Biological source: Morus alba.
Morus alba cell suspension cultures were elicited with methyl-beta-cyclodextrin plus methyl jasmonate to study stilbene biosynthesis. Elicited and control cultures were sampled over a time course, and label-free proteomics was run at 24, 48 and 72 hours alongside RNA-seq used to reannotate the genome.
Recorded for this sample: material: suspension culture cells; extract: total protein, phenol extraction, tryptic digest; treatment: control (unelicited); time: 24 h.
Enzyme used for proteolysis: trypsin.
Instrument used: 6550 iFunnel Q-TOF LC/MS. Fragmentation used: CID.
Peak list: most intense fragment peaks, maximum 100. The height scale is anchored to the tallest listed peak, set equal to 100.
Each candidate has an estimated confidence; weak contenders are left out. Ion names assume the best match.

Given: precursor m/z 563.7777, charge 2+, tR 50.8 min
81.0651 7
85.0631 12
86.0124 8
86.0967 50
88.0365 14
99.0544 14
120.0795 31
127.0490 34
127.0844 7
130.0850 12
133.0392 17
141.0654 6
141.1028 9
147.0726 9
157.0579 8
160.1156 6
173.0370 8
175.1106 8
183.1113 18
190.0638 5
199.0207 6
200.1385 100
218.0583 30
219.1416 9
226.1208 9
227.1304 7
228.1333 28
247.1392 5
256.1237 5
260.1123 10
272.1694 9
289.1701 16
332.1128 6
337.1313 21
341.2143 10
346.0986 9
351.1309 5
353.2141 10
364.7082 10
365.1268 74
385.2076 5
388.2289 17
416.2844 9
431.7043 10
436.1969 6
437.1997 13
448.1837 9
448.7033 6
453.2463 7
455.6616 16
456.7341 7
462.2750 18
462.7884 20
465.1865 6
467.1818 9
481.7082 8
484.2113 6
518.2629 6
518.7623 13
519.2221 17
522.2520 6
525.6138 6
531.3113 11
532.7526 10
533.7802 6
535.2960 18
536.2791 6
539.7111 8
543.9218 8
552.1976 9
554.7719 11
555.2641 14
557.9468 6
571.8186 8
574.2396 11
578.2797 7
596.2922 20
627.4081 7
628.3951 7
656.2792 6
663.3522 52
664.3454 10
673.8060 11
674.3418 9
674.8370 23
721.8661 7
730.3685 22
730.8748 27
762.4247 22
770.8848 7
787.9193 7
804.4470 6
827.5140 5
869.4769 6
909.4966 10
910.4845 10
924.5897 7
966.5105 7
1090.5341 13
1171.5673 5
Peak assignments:
365.1268 b(3)
663.3522 y(5)
120.0795 Imm-F
218.0583 b(2)
762.4247 y(6)
337.1313 a(3)
535.2960 y(4)
388.2289 y(3)
555.2641 p-NH3(2+)
574.2396 b(5)-H2O
554.7719 p-H2O(2+)
909.4966 y(7)
966.5105 y(8)
190.0638 a(2)
Best candidate: C[+57.0215]GFVQFVNR
Certainty: 0.99
Theoretical neutral mass: 1125.5389 Da; Share of listed intensity explained: 24%; Bond coverage: 6 of 8; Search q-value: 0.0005; Source protein: Polyadenylate-binding protein RBP45 (L484_017833, W9QQ20); Neutral mass: 1125.541 Da; Residues the ladder does not order: V7-R9